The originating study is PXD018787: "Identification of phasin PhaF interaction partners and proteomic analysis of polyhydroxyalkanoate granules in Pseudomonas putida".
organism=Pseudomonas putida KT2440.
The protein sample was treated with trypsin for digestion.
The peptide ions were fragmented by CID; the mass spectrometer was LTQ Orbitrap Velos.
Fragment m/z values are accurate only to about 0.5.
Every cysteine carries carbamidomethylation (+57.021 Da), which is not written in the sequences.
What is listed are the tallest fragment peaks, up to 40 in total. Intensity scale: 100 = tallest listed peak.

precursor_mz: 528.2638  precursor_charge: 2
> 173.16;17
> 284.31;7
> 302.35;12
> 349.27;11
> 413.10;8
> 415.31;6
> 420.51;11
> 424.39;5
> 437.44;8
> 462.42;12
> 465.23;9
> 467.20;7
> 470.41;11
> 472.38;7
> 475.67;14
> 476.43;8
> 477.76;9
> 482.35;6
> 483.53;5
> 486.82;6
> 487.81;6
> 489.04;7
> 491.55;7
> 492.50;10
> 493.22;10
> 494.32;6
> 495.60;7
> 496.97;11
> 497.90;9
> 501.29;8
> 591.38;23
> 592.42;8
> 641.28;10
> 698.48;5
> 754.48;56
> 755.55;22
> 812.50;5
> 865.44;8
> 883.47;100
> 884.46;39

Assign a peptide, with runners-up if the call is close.
TAEYELTTK - 99%

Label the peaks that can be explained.
b2 173.16
b3-H2O 284.31
b3 302.35
y3 349.27
y4 462.42
b4 465.23
y8^2 477.76
y5 591.38
y5 13C 592.42
y6 754.48
y6 13C 755.55
y7-H2O 865.44
y7 883.47
y7 13C 884.46